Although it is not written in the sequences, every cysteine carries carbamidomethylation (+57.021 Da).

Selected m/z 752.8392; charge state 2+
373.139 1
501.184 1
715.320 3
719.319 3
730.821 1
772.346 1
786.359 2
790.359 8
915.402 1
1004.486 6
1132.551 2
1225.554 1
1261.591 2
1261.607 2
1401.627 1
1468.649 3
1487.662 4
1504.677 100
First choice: NEEQK(hib)AEQEEGK (fairly high)
Formula: C60H97N17O28; Theoretical neutral mass: 1503.6689 Da; Mass error: -3.4 ppm; Cleavages seen: 6 of 11; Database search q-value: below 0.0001; Protein match: Pinin (Pnn, O35691); Location: 299-310; Protein's organism: Mus musculus; Neutral mass: 1503.664 Da
Matched peaks: 373.14 (b3) | 501.18 (b4) | 715.32 (b5) | 719.32 (y6) | 772.35 (y7-H2O) | 786.36 (b6) | 790.36 (y7) | 915.40 (b7) | 1004.49 (y8) | 1132.55 (y9) | 1261.59 (y10) | 1504.68 (precursor)

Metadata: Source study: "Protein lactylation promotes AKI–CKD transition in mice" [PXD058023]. The sample was sourced from Mus musculus. Recorded for this sample: material: kidney. Enzyme used for proteolysis: trypsin. MS/MS acquired on timsTOF Pro. Fragment peaks have been charge-reduced to 1+ wherever their charge could be determined.